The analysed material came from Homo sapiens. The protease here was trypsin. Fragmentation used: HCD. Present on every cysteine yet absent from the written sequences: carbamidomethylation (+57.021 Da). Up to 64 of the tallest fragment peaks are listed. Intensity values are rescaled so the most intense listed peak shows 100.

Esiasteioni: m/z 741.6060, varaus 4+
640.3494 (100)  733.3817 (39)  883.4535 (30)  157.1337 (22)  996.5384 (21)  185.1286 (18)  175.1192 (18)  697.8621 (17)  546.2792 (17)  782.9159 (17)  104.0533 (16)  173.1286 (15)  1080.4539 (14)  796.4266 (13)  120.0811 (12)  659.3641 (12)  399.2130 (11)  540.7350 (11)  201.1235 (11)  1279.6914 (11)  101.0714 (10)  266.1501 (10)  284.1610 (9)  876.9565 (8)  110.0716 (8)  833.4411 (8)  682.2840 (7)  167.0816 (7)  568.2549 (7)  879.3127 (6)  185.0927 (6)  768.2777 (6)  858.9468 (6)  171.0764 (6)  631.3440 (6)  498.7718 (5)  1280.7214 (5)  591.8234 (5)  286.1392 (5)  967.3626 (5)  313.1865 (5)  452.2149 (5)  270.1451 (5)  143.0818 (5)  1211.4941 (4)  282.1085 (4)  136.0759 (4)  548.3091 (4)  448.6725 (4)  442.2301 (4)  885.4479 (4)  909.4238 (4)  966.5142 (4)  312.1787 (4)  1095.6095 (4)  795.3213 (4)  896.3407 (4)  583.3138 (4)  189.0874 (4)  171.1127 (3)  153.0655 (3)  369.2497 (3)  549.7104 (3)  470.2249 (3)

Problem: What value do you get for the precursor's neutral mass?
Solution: The value is 2962.395 Da, the product of (m/z − 1.00728) and 4.

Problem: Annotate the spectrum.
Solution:
640.3494	y11++
733.3817	y13++
883.4535	y7+
157.1337	a2+
996.5384	y8+
185.1286	b2+
175.1192	y1+
697.8621	y12++
546.2792	y4+
782.9159	y14++
104.0533	Imm-M
173.1286	TV-CO internal
1080.4539	b10+
796.4266	y6+
120.0811	Imm-F
659.3641	y5+
399.2130	y3+
540.7350	b10++
201.1235	TV internal
1279.6914	y11+
101.0714	Imm-Q
266.1501	PSV-H2O internal
284.1610	PSV internal
876.9565	y16++
110.0716	Imm-H
833.4411	y15++
167.0816	PS-H2O internal
185.0927	PS internal
171.0764	ST-H2O internal
631.3440	y11-H2O++
498.7718	y8++
591.8234	y10++
286.1392	DLG internal
313.1865	b3+
1211.4941	b11+
548.3091	y9++
442.2301	y7++
312.1787	y2+
1095.6095	y9+
795.3213	b7+
583.3138	y10-NH3++
189.0874	ST internal
171.1127	LG internal

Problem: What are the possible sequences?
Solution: IAQN[Deamidated]DHDLGDMSTVADPSVISHLFSHR
Certainty: 95%
Lower-ranked matches: -

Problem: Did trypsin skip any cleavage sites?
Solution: No, none.

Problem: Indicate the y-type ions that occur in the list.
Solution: y1, y2, y3, y4, y5, y6, y7, y8, y9, y10, y11, y12, y13, y14, y15 and y16.